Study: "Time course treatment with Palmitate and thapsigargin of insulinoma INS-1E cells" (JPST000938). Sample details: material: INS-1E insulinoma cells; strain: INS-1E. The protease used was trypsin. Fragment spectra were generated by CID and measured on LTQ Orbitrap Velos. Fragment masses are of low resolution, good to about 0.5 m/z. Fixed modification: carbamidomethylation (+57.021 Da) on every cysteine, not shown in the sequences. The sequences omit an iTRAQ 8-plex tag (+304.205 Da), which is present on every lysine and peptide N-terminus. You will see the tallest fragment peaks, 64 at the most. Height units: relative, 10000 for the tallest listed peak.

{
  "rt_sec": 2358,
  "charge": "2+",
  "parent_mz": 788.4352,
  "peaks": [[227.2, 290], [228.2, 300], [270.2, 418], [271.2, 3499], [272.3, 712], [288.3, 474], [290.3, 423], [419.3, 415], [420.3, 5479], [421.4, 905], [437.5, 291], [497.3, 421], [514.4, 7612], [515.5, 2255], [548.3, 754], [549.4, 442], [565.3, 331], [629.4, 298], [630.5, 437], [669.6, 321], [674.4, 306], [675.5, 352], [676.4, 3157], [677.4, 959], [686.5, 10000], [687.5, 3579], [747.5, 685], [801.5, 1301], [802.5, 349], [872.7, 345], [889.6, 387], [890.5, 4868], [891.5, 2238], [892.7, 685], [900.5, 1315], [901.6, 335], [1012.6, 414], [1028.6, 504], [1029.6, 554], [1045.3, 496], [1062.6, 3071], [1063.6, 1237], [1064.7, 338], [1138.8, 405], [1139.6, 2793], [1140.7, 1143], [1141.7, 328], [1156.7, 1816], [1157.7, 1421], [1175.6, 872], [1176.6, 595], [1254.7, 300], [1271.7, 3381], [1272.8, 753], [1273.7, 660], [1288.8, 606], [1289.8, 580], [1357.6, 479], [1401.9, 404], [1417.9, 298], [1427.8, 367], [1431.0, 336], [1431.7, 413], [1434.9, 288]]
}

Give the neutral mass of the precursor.
1574.856 Da, i.e. (m/z − 1.00728) × 2.

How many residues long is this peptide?
11 residues.

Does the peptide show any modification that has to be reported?
No, nothing to report.

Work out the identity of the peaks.
288.3	y2 +LR
514.4	y4 +LL
629.4	y5 +D
686.5	y6 +G
801.5	y7 +D
900.5	y8 +V
1028.6	y9 +Q
1156.7	y10 +Q
420.3	b1 +D
548.3	b2 +Q
676.4	b3 +Q
890.5	b5 +VD
1062.6	b7 +GD
1175.6	b8 +L
1288.8	b9 +L
1401.9	b10 +L
270.2	y2-H2O
271.2	y2-NH3
1138.8	y10-H2O
1139.6	y10-NH3
1271.7	b9-NH3
747.5	a4
421.4	b1 13C
515.5	y4 13C
677.4	b3 13C
687.5	y6 13C
802.5	y7 13C
891.5	b5 13C
901.6	y8 13C
1063.6	b7 13C
1140.7	y10-NH3 13C
1157.7	y10 13C
1176.6	b8 13C
1272.8	b9-NH3 13C
1289.8	b9 13C

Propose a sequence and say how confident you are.
DQQVDGDLLLR [very high, 99%]

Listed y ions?
y2, y4, y5, y6, y7, y8, y9 and y10.

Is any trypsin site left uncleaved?
Zero.

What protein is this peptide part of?
NAD(+) hydrolase SARM1 (Sarm1, D3ZUM2, Rattus norvegicus), residues 435 to 445.